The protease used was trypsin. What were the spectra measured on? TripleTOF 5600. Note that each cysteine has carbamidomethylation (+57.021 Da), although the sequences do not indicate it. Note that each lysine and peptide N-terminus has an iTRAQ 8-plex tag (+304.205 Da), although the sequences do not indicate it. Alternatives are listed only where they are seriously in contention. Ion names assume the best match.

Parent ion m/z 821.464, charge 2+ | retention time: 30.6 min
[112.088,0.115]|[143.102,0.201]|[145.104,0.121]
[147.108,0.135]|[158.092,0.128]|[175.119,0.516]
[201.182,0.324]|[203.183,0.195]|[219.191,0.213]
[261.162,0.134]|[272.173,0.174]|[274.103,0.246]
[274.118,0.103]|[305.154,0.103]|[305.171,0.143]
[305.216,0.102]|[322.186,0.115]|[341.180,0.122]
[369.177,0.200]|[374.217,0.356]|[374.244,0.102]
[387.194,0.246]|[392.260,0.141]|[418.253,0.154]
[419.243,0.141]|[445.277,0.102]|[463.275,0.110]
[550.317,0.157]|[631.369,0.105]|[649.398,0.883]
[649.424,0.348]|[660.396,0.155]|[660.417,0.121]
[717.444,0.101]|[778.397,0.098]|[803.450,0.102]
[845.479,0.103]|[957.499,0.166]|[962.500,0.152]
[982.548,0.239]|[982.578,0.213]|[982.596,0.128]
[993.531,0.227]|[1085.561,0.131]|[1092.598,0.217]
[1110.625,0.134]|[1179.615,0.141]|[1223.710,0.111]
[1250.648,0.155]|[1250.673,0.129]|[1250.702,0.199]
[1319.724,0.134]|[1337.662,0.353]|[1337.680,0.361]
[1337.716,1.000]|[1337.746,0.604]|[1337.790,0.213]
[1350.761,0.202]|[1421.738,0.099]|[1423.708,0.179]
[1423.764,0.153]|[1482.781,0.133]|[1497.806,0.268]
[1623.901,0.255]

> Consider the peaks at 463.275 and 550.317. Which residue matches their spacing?
Observed 87.042, residue mass 87.032, matched to serine (S).

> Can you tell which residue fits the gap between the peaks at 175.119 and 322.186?
The residue matching the gap of 147.067 is phenylalanine (F), residue mass 147.068.

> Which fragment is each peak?
* 175.119 = y1+
* 322.186 = y2+
* 993.531 = y8+
* 1092.598 = y9+
* 1179.615 = y10+
* 1250.673 = y11+
* 463.275 = b2+
* 550.317 = b3+
* 158.092 = y1-NH3+
* 418.253 = y3-NH3+
* 374.217 = y6-H2O++
* 445.277 = b2-H2O+
* 631.369 = b4-H2O+
* 112.088 = imm. R-NH3

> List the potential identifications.
SASVVETQTLFR
Conf.: firm

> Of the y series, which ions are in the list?
y1, y2, y8, y9, y10 and y11.